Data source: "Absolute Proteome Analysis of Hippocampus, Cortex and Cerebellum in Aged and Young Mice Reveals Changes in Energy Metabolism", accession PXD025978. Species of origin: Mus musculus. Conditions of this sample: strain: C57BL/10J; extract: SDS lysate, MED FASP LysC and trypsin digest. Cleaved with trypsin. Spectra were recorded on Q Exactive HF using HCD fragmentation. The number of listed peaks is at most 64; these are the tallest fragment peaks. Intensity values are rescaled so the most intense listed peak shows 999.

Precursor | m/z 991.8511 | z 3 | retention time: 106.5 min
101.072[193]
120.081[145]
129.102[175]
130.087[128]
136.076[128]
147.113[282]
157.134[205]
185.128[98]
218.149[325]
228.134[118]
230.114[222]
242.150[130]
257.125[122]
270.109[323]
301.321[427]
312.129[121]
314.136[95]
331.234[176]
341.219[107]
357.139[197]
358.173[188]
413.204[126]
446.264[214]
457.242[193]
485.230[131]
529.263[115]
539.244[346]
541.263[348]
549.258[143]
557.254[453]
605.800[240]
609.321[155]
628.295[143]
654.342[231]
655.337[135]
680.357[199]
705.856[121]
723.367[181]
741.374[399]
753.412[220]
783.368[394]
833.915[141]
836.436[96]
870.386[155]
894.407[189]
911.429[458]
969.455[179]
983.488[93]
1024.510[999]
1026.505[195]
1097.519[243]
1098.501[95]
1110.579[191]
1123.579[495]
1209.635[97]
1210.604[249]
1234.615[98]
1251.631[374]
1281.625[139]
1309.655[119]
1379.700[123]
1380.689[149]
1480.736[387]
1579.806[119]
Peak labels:
ion	m/z
y(1) +K	147.113
y(2) +A	218.149
y(3) +I	331.234
y(4) +D	446.264
y(5) +Y	609.321
y(6) +A	680.357
y(7) +C	783.368
y(8) +Q	911.429
y(9) +I	1024.510
y(10) +V	1123.579
y(11) +Q	1251.631
y(12) +Q	1379.700
y(13) +T	1480.736
y(14) +V	1579.806
b(2) +AL	185.128
b(6)	541.263
b(7) +S	628.295
b(8) +L	741.374
b(13)	1281.625
y(1)-H2O	129.102
y(1)-NH3	130.087
y(8)-NH3	894.407
y(11)-NH3	1234.615
y(24)-NH3++	1309.655
b(8)-H2O	723.367
a(2)	157.134
internal VQ	228.134
internal TQ	230.114
internal QL	242.150
internal QQ	257.125
internal PGD	270.109
internal PTD	314.136
internal VQL	341.219
internal PGDS	357.139
internal TQQ	358.173
internal PTDV	413.204
internal VTQQ	457.242
internal PGDSSL	557.254
internal PTDVQL	654.342
Q immonium	101.072
Y immonium	136.076
Best hit: ALPGDSSLPTDVQLVTQQVIQCAYDIAK
Probability correct: 90%
Molecular formula: C130H213N33O44S | Calculated mass: 2972.5165 Da | Mass error: +5.0 ppm | Matched intensity: 71% | Protein match: ARF GTPase-activating protein GIT2 (Git2, Q9JLQ2) | Neutral mass: 2972.531 Da